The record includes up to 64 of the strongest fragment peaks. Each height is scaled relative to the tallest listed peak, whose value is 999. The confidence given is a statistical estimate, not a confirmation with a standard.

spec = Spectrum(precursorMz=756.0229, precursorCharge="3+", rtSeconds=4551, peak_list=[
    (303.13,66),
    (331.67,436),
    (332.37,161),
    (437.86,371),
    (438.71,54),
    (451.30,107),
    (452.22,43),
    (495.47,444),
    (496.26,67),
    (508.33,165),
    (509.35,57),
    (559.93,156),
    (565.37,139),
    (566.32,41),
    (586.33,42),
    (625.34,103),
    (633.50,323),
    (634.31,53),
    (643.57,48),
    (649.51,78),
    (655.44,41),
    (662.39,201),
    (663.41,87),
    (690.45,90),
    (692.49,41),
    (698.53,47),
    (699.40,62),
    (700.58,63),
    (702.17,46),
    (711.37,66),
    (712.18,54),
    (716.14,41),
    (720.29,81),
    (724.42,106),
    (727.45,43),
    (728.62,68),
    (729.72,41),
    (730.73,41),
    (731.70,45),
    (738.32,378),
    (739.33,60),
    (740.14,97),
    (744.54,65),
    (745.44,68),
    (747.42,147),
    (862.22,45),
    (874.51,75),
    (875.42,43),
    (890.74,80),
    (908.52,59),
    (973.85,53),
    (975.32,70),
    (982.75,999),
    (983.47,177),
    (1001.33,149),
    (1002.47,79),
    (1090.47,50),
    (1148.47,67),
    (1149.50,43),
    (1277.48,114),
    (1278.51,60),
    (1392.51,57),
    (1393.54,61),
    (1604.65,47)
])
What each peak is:
451.30 → y1
508.33 → y2
565.37 → y3
662.39 → y4
331.67 → y4++
874.51 → y6
437.86 → y6++
495.47 → y7++
559.93 → y8++
633.50 → y9++
890.74 → y14++
982.75 → y16++
303.13 → b2
1001.33 → b9
1148.47 → b10
1277.48 → b11
1392.51 → b12
1604.65 → b14
908.52 → b17++
983.47 → b9-H2O
452.22 → y1 13C
509.35 → y2 13C
566.32 → y3 13C
663.41 → y4 13C
875.42 → y6 13C
1002.47 → b9 13C
1149.50 → b10 13C
1278.51 → b11 13C
1393.54 → b12 13C
Leading candidate: [Acetyl]-MEPSGSEQLFEDPDPGGK[TMTpro]
ID confidence: 0.99
PTMs: acetylation on the N-terminus and a TMTpro tag on K18 | Calculated monoisotopic mass: 2265.0432 Da | Share of listed intensity explained: 64% | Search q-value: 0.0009 | Taxon: Homo sapiens | Neutral mass: 2265.047 Da

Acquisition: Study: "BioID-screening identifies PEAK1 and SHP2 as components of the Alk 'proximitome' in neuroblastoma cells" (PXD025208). The biological source of the sample is Homo sapiens. Proteins were cut into peptides with trypsin. Fragment spectra were generated by CID and measured on Orbitrap Fusion Lumos. Low-resolution MS/MS; allow 0.5 m/z on fragment masses.